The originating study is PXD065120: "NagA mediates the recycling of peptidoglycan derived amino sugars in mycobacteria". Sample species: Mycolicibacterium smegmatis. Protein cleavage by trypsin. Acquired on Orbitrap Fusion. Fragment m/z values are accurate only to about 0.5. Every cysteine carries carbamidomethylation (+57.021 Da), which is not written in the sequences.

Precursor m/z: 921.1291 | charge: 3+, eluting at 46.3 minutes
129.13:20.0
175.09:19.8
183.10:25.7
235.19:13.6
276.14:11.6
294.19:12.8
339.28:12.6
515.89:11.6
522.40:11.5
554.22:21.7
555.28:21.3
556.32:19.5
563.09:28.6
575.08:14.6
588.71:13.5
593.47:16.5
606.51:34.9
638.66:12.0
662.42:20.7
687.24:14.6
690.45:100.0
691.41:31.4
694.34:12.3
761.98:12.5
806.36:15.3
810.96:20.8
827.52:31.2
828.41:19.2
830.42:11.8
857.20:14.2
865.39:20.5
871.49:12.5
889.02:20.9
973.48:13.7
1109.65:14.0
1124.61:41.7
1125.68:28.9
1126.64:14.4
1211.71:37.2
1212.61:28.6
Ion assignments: y1 (175.09), y5 (593.47), y6 (690.45), y7 (827.52), y10 (1124.61), y10²⁺ (563.09), y11 (1211.71), y11²⁺ (606.51), b12²⁺ (662.42), b23³⁺ (830.42), a2 (129.13), a4 (339.28), y6 13C (691.41), y7 13C (828.41), y10 13C (1125.68), y11 13C (1212.61)
Top candidate: VGPILNHDNSEM[Oxidation]QVSPTVHPGVYVR
Probability: 90%
Precursor mass error: +0.0 ppm
Explained intensity: 56%
Bonds covered: 8 of 24
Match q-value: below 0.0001
Taxon: Mycolicibacterium smegmatis
Residues the ladder does not order: V1-M12, Q13-V14, P16-V18, G21-Y23